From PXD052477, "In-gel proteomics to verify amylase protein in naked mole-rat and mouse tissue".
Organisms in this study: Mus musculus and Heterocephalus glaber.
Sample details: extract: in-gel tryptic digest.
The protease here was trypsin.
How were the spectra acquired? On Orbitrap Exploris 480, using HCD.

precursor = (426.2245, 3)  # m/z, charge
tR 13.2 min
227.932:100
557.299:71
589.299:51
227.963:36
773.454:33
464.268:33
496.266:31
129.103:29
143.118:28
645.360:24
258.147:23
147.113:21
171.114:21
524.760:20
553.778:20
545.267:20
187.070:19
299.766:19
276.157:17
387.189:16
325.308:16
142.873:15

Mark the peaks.
147.11 → y1 +K
276.16 → y2 +E
645.36 → y5 +QLQ
773.45 → y6 +K
496.27 → y8 2+ +AM[+15.9949]
553.78 → y9 2+ +D
589.30 → y10 2+ +A
171.11 → b2 +VA
129.10 → y1-H2O
387.19 → y3-NH3
464.27 → y8-CH4SO 2+
545.27 → y9-NH3 2+
557.30 → y10-CH4SO 2+
143.12 → a2
258.15 → a3
187.07 → AD internal

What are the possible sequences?
* VADAM[+15.9949]KQLQEK, 0.99

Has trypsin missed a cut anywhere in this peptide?
Total missed: 1 (after K6).

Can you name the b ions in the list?
b2.